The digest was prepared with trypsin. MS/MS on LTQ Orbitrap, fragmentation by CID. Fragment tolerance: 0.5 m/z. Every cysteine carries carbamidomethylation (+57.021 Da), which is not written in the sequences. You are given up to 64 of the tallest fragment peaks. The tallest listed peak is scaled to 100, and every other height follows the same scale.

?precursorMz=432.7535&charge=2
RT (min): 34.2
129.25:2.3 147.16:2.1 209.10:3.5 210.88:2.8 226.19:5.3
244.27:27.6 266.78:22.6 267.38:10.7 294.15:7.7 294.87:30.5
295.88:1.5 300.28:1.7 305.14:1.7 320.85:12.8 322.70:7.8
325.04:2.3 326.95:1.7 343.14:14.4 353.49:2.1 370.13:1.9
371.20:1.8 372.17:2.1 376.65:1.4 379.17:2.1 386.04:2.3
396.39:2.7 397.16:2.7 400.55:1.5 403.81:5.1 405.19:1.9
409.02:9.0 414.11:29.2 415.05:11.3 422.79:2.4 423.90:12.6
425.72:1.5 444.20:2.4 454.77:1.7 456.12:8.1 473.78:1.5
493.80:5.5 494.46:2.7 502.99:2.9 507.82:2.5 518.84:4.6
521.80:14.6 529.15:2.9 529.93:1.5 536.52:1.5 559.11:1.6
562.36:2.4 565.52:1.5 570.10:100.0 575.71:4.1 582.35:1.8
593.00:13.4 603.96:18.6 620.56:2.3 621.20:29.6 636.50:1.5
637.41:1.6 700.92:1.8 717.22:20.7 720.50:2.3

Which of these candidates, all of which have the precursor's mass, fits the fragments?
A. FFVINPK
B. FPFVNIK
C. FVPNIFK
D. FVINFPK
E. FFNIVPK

FFNIVPK, labeled E. b and y ion matches: 6 for A, 4 for B, 4 for C, 5 for D and 10 for E.

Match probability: 99%
Labelled peaks: 266.78 (a2), 294.87 (b2), 325.04 (y3-H2O), 343.14 (y3), 409.02 (b3), 423.90 (precursor-H2O++), 456.12 (y4), 570.10 (y5), 621.20 (b5), 717.22 (y6)